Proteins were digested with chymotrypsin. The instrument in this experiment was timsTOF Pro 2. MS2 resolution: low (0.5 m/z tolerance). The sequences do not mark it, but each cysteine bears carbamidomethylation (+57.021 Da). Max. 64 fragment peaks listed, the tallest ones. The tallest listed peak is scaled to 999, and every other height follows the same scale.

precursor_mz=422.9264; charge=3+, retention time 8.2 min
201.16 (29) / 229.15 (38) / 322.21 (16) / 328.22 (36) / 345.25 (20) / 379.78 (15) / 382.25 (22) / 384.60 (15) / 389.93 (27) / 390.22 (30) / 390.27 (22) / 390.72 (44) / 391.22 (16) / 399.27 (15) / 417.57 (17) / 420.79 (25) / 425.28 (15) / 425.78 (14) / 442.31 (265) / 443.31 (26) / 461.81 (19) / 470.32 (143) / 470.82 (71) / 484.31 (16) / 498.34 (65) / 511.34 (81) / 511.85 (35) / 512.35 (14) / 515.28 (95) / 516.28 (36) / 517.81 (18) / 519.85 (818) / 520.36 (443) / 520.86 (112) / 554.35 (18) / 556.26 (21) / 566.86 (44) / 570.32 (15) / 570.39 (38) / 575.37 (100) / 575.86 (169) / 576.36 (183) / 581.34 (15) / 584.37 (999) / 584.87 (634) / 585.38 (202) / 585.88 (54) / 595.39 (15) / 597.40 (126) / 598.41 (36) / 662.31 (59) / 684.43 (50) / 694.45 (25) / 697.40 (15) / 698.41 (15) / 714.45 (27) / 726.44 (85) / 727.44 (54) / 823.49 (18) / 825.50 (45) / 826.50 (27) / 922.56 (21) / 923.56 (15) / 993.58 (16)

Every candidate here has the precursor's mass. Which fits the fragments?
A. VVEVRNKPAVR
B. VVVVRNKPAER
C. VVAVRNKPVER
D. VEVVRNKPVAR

D

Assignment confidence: near certain
Fragment assignments: 345.25 = y3, 442.31 = y4, 570.39 = y5, 684.43 = y6, 420.79 = y7++, 470.32 = y8++, 519.85 = y9++, 584.37 = y10++, 825.50 = b7, 922.56 = b8, 511.34 = b9++, 575.37 = y10-H2O++, 201.16 = a2, 443.31 = y4 isotope, 826.50 = b7 isotope, 923.56 = b8 isotope